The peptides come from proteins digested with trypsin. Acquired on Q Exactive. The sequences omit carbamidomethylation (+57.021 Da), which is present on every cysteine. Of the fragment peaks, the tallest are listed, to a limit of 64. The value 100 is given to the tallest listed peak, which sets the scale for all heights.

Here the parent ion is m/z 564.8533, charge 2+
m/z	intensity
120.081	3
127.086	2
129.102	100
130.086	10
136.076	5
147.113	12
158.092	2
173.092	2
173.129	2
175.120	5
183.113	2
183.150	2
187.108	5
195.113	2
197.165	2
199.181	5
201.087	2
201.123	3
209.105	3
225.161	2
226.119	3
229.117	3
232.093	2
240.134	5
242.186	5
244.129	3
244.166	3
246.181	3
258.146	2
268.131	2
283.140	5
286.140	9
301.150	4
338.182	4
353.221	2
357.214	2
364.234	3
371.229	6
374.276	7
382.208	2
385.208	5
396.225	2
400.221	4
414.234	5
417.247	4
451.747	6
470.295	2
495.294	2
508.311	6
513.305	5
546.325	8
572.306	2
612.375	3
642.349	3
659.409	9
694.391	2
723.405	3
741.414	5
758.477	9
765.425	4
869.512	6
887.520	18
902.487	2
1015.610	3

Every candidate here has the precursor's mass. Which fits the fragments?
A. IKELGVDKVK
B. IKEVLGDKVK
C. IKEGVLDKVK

(B)

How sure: 0.99
Explained peaks:
- 129.102: y1-H2O
- 130.086: y1-NH3
- 147.113: y1
- 225.161: b2-NH3
- 242.186: b2
- 246.181: y2
- 286.140: internal LGD
- 301.150: internal GDK
- 353.221: b3-H2O
- 357.214: internal KEV
- 371.229: b3
- 374.276: y3
- 385.208: internal VLGD
- 400.221: internal GDKV
- 414.234: internal LGDK
- 470.295: b4
- 508.311: y9^2
- 546.325: y5
- 659.409: y6
- 758.477: y7
- 869.512: y8-H2O
- 887.520: y8
- 1015.610: y9